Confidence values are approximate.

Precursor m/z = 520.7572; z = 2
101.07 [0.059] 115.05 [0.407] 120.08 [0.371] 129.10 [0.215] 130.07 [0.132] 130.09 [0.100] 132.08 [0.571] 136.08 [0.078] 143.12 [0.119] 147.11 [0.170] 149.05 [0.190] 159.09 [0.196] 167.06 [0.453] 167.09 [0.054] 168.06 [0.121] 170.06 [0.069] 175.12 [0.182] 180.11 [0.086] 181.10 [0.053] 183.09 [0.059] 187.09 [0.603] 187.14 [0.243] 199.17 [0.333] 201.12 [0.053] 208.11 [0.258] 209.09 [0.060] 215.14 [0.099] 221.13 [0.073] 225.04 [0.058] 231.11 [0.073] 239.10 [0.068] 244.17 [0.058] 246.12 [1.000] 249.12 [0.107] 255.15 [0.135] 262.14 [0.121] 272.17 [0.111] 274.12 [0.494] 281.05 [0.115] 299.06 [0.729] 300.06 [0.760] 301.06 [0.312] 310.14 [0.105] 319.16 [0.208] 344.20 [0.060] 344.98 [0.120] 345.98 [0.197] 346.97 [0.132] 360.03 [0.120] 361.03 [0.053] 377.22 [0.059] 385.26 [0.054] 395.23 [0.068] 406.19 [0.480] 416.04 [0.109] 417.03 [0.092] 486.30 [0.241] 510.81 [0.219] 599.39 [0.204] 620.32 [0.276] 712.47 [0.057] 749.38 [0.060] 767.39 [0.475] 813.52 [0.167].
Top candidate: SWFTISGDK (near certain, 99%)
Chemical formula: C48H69N11O15; Calculated mass: 1039.4975 Da; Precursor error: +2.3 ppm; Explained intensity: 32%; Bond coverage: 6 of 8; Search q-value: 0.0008; Source protein: Phosphatidylinositol-glycan-specific phospholipase D (GPLD1, A0A8P0PCS1); Observed mass: 1039.500 Da
Fragment matches: 246.12 a2 | 274.12 b2 | 406.19 y4 | 767.39 y7 | 120.08 Imm-F | 620.32 y6 | 129.10 y1-H2O | 319.16 y3 | 159.09 Imm-W | 147.11 y1 | 262.14 y2 | 130.09 y1-NH3 | 749.38 y7-H2O

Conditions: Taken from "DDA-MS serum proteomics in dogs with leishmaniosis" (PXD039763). Species of origin: Canis lupus familiaris. Serum from healthy and Leishmania-infected dogs was pooled and processed by enrichment and fractionation to build a DDA spectral library for later SWATH-MS. Sample conditions: material: serum; extract: SCX elution 100 mM NH4HCO3. Protease used: trypsin. Data were collected on Q Exactive.